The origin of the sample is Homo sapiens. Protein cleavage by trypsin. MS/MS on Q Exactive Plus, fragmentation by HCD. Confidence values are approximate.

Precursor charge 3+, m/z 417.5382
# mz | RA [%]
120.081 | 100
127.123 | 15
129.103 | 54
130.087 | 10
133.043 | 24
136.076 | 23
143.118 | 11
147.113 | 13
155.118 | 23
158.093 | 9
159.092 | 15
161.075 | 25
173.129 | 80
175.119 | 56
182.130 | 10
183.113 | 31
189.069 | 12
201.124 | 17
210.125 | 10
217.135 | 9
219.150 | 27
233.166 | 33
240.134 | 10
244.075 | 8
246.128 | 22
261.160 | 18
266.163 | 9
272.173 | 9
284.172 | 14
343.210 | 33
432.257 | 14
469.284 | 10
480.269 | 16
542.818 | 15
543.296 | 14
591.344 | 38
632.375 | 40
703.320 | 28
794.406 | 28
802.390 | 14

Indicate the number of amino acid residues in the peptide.
Length: 11 residues.

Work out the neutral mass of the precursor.
Neutral mass = 3 × (m/z − 1.00728) = 1249.593 Da.

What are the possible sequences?
GMIFVC(cam)SATHK
Probability correct: 99%

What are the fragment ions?
120.081	immonium F
129.103	y1-H2O
130.087	y1-NH3
133.043	immonium C(cam)
147.113	y1
161.075	a2
189.069	b2
266.163	y2-H2O
284.172	y2
703.320	y6
802.390	y7